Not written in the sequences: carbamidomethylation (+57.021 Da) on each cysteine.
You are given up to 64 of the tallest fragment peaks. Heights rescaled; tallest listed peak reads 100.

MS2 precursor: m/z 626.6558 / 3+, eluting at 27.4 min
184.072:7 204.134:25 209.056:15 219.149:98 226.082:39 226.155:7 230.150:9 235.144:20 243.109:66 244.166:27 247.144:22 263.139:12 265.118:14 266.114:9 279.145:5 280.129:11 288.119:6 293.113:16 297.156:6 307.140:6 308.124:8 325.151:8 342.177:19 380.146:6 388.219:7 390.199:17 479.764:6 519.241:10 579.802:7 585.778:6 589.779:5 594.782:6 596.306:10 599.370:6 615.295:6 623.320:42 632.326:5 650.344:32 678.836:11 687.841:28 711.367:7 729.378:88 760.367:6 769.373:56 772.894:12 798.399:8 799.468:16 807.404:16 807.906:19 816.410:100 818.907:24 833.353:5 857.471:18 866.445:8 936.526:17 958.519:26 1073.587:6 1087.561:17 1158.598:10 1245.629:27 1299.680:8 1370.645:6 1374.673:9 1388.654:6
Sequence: FVSGSTPEHHGLQLGSPK (90%)
Modified residues: none | Calculated monoisotopic mass: 1876.9432 Da | Share of listed intensity explained: 33% | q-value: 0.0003 | Protein: Uncharacterized protein (CTHT_0038870, G0S3U3) | Protein positions: 220-237 | Taxon: Chaetomium thermophilum | Order taken from the database: F1-V2, G4-T6, P7-E8, G11-L14, G15-S16, P17-K18
Peak assignments:
a2: 219.149
y2-H2O: 226.155
y2: 244.166
b2: 247.144
y4: 388.219
y12²⁺: 650.344
y15²⁺: 772.894
y8: 799.468
y16-H2O²⁺: 807.404
y16-H2O²⁺ M+1: 807.906
y16²⁺: 816.410
y9: 936.526
y10: 1073.587
y12: 1299.680

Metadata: Sample organism: Thermochaetoides thermophila. Purified complex I reduced with TCEP, alkylated with IAA, digested on S-Trap, C18 desalted; nanoLC on 50 cm C18 column, 45 min gradient, Orbitrap Fusion Lumos data-dependent HCD. Protease used: trypsin. Spectra were recorded on Orbitrap Fusion Lumos using HCD fragmentation.